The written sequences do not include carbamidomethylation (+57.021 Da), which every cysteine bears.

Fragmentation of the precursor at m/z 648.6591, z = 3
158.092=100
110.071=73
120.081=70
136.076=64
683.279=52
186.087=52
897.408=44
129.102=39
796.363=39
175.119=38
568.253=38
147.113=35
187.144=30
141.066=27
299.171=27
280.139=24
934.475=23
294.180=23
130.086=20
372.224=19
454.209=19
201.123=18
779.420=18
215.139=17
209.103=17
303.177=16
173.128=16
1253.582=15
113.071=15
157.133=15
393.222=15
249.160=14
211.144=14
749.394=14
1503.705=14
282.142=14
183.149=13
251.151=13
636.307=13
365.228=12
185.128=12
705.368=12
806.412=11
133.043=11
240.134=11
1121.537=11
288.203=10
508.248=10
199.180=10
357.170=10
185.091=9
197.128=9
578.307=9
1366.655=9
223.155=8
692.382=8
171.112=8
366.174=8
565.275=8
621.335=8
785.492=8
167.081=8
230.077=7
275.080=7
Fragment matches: 147.11 is y1 +K, 294.18 is y2 +F, 454.21 is y3 +C, 568.25 is y4 +N, 683.28 is y5 +D, 796.36 is y6 +L, 897.41 is y7 +T, 1253.58 is y10 +DQL, 1366.66 is y11 +L, 1503.71 is y12 +H, 186.09 is b2 +NA, 299.17 is b3 +L, 578.31 is b6 +AAH, 806.41 is b8 +LD, 934.48 is b9 +Q, 129.10 is y1-H2O, 130.09 is y1-NH3, 1121.54 is y9-NH3, 282.14 is b3-NH3, 158.09 is a2, 157.13 is int. AL-CO, 185.13 is int. AL, 187.14 is int. LT-CO, 197.13 is int. LT-H2O, 209.10 is int. AH, 215.14 is int. LT, 223.16 is int. HL-CO, 230.08 is int. DN, 251.15 is int. HL, 275.08 is int. NC, 280.14 is int. AAH, 366.17 is int. HLD, 393.22 is int. LAAH, 110.07 is imm(H), 120.08 is imm(F), 133.04 is imm(C(cam))
Best candidate: NALAAHLDQLTLDNCFK (confidence 0.99)
Molecular formula: C84H134N24O27S; Theoretical neutral mass: 1942.9571 Da; Precursor mass error: -0.8 ppm; Observed mass: 1942.955 Da; Order not shown by the fragments: N1-A2

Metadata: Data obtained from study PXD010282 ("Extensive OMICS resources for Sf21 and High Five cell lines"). The study's record names Spodoptera frugiperda and Trichoplusia ni. The digestion used trypsin. Fragment peaks have been charge-reduced to 1+ wherever their charge could be determined.